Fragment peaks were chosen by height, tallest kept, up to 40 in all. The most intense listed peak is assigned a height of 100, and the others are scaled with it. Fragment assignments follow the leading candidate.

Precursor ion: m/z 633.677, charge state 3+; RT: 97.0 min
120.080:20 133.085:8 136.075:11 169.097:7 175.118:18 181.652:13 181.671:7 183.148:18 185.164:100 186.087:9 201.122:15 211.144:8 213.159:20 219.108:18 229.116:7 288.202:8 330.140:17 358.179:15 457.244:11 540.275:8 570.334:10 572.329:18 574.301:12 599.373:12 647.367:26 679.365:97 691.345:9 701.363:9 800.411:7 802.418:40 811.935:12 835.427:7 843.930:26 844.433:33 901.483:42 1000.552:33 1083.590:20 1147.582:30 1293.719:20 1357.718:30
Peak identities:
  185.164 a(2)+
  679.365 y(11)++
  901.483 y(7)+
  802.418 y(6)+
  1000.552 y(8)+
  844.433 y(15)++ iso1
  1357.718 y(11)+
  1147.582 y(9)+
  843.930 y(15)++
  647.367 y(11)-CH4SO++
  120.080 immonium F
  1083.590 y(9)-CH4SO+
  213.159 b(2)+
  1293.719 y(11)-CH4SO+
  183.148 PI-CO internal
  572.329 y(4)+
  175.118 y(1)+
  330.140 SGGQ internal
  358.179 PIM(+15.99) internal
  201.122 IS internal
  574.301 y(9)++
  811.935 y(15)-CH4SO++
  457.244 PIM(+15.99)V internal
  701.363 y(5)+
  186.087 GQ internal
  211.144 PI internal
  288.202 y(2)+
  800.411 y(14)++
  835.427 y(15)-NH3++
Suggested sequence: VISGGQPIM(+15.99)VVTEHFLR
Posterior probability: 99%
Modified residues: oxidation on M9; Calculated mass: 1898.0084 Da; Cleavages seen: 11 of 16; Protein: Chorismate pyruvate-lyase (Rv2949c, P9WIC5); Species: Mycobacterium tuberculosis; Measured neutral mass: 1898.009 Da

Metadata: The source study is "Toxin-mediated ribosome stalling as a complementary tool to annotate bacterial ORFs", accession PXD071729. In terms of species, the sample is from Mycobacterium tuberculosis H37Rv. Digestion enzyme: trypsin. Instrument used: Orbitrap Eclipse.